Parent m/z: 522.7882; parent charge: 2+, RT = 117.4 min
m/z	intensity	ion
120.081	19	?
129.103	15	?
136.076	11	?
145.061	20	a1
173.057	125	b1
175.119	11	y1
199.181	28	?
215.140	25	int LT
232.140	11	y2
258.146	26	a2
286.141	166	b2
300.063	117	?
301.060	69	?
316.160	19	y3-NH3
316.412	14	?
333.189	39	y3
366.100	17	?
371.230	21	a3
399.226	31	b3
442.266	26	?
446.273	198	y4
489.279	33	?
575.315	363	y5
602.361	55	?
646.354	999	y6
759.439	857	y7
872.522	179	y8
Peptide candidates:
1. [Carbamyl]-EILAELTGR: probable, 90%
Mods: carbamylation on the N-terminus | Calculated monoisotopic mass: 1043.5611 Da | Share of listed intensity explained: 88% | Source protein: Pyruvate dehydrogenase E1 component subunit alpha, somatic form, mitochondrial (PDHA1, P08559) | Species: Homo sapiens | Measured neutral mass: 1043.562 Da | Order not shown by the fragments: none

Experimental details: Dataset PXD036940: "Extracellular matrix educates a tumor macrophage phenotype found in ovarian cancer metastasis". Species: Homo sapiens. The study asks whether the tumor extracellular matrix directly educates tumor-associated macrophage phenotypes in ovarian cancer omental metastasis. Patient metastatic tissues were decellularized, and their ECM composition was profiled by ECM-focused proteomics; these profiles were grouped into ECM composition groups and related to disease score and immune cell counts. Monocytes were then cultured on the decellularized tissues. Decellularized tissue sections; ECM enriched, solubilized in 8 M urea, reduced, alkylated, Lys-C and trypsin digested; label-free nanoUPLC-MS/MS (Orbitrap), Mascot search. Conditions of this sample: clinical group: ovarian cancer metastasis; extract: ECM enrichment, urea solubilization, trypsin digest. Protein cleavage by trypsin. MS instrument: Q Exactive.